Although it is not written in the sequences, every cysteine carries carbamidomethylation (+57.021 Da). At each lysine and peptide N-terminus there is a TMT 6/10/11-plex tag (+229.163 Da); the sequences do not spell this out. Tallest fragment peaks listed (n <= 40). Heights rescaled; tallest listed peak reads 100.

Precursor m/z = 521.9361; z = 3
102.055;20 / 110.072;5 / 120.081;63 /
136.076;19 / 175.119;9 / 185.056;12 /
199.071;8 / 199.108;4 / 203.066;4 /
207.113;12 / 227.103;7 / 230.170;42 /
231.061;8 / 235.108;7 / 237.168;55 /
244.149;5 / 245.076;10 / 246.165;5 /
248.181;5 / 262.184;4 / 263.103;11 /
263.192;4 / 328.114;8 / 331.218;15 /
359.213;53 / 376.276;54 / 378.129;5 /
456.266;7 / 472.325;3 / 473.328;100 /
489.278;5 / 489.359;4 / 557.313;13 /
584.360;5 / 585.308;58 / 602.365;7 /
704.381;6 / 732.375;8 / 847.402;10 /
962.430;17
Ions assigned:
  376.276 y1
  473.328 y2
  237.168 y2++
  602.365 y3
  359.213 b1
  456.266 b2
  585.308 b3
  732.375 b4
  847.402 b5
  962.430 b6
  584.360 y3-H2O
  331.218 a1
  557.313 a3
  704.381 a4
  199.108 int. PE-CO
  203.066 int. DD-CO
  227.103 int. PE
  231.061 int. DD
  235.108 int. FD-CO
  245.076 int. DE
  263.103 int. FD
  378.129 int. FDD
  102.055 Imm-E
  120.081 Imm-F
  230.170 intact tag
Interpretation: EPEFDDEPK (confidence 99%)
PTMs: only the fixed ones
Monoisotopic mass: 1562.7870 Da
Precursor mass error: -0.3 ppm
Intensity explained: 84%
Bonds covered: 8 of 8
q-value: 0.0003
Source protein: Thyroid hormone receptor-associated protein 3 (Thrap3, Q569Z6)
Measured neutral mass: 1562.786 Da
Order not fixed by the main ion series: none

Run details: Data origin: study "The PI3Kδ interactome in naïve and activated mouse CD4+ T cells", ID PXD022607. The sample was taken from Mus musculus. The sample: material: CD4+ T cell blasts; extract: streptavidin affinity purification; mixed: p110δ-AviTag vs control pull-down, unstimulated vs TCR-stimulated. The enzyme used for digestion was trypsin. Instrument: Q Exactive Plus, HCD.